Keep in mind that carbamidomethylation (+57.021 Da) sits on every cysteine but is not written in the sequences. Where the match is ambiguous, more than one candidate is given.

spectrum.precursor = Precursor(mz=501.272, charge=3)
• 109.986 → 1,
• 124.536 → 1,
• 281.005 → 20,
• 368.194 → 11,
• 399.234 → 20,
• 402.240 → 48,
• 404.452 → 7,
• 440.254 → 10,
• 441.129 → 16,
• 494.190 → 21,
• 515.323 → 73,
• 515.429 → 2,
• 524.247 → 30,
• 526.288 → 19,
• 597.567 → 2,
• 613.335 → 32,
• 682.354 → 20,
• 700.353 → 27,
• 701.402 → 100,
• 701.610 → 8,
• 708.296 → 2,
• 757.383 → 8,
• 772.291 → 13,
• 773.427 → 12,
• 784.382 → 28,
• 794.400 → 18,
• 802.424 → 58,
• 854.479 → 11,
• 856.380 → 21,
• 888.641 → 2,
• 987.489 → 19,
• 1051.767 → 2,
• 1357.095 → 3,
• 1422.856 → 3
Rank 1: LRDDLSTWLNLR
ID confidence: 90%
PTMs: none | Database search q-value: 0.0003 | Species: Periconia digitata
Fragment ions: 368.19 is b3-17, 402.24 is y3, 515.32 is y4, 682.35 is b6-18, 700.35 is b6, 701.40 is y5, 784.38 is b7-17, 987.49 is b8

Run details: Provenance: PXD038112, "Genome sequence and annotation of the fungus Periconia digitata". Sample from Periconia digitata. Recorded for this sample: strain: Y3 (CNCM I-4278); material: mycelium. Digest: trypsin. Instrument | timsTOF Pro.